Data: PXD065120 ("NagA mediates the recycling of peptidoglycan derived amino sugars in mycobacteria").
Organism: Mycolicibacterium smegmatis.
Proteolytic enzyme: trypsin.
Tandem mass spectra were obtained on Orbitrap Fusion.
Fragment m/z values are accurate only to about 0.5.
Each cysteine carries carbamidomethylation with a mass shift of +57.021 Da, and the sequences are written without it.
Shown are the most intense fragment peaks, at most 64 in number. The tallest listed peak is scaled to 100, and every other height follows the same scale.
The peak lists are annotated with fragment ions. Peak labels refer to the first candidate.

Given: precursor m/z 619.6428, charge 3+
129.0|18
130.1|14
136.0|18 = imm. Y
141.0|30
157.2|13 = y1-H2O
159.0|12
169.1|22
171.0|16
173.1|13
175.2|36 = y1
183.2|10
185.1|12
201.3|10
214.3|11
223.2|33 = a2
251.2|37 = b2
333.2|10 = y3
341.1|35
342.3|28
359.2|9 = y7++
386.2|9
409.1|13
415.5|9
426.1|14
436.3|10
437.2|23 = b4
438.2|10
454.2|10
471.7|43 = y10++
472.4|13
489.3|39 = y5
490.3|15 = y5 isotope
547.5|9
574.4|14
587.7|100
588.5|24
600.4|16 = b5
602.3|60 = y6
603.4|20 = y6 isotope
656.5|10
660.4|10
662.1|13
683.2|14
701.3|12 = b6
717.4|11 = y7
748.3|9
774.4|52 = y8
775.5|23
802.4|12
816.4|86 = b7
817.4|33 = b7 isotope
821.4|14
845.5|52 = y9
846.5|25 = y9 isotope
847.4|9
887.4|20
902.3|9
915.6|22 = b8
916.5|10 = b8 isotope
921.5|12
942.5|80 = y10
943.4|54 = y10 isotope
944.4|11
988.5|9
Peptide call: HIGEYTDVPAGDIGVGTR, probability 0.99
Formula: C80H125N23O28
Precursor mass error: +0.1 ppm
Share of listed intensity explained: 56%
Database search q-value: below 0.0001
Source protein: Glutamate dehydrogenase (MSMEI_5292, I7GFB9)
Location: 158-175
Taxon: Mycolicibacterium smegmatis
Neutral mass: 1855.907 Da
Stretches of unproven order: H1-I2, G3-E4, G14-V15, G16-T17